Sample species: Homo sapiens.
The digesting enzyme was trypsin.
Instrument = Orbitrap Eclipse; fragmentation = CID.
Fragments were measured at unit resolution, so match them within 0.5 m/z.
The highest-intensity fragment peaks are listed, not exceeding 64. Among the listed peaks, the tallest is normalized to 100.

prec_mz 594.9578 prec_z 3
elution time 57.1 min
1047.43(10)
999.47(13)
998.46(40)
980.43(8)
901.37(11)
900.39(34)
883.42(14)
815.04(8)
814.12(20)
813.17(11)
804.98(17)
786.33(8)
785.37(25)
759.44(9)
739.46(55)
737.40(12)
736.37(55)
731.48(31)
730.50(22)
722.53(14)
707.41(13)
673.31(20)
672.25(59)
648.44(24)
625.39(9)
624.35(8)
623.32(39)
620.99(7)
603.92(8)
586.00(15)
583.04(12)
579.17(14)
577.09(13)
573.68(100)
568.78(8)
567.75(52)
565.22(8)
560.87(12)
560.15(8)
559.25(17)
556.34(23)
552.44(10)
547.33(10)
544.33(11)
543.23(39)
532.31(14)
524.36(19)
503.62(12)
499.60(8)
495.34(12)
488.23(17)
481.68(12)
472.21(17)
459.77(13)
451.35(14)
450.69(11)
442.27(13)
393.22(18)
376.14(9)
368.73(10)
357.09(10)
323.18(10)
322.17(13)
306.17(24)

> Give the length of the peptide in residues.
12 residues in total.

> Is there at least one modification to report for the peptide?
Yes, the following: a TMTpro tag on the N-terminus, carbamidomethylation on C3 and carbamidomethylation on C10.

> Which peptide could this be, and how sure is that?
{"[+304.2071]-ASC[+57.0215]LFDIEAC[+57.0215]HR": "very high"}

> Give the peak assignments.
{"y5": 672.25, "b4 or b10++": 736.37, "b6": 998.46, "y4": 543.23, "b3": 623.32, "y7": 900.39, "y6": 785.37, "b7++": 556.34, "y5 iso1": 673.31, "y8++": 524.36, "y6++": 393.22, "y3": 472.21, "b11++": 804.98, "b5": 883.42, "b6 iso1": 999.47, "y4 iso1": 544.33, "y7++": 450.69, "y7 iso1": 901.37, "y8": 1047.43, "b6-H2O": 980.43, "y6 iso1": 786.33, "b6++": 499.60, "b3 iso1": 624.35, "b8++": 620.99}

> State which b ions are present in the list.
b3, b5, b6, b7, b8 and b11.

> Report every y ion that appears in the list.
y3, y4, y5, y6, y7 and y8.